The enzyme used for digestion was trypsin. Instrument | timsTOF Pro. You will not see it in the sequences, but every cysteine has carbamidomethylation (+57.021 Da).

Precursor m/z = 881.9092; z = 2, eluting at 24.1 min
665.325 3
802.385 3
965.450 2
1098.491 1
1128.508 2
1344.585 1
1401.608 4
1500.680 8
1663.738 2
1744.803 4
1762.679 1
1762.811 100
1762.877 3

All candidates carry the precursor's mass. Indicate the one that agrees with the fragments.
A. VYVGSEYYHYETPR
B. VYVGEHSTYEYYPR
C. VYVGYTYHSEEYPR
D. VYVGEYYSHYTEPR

Select A (VYVGSEYYHYETPR). Totals of matched b and y ions: 9 for A, 4 for B, 4 for C and 7 for D.

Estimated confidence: very strong
Identified fragments: 665.325: y5 | 802.385: y6 | 965.450: y7 | 1098.491: b9 | 1128.508: y8 | 1344.585: y10 | 1401.608: y11 | 1500.680: y12 | 1663.738: y13 | 1762.811: prec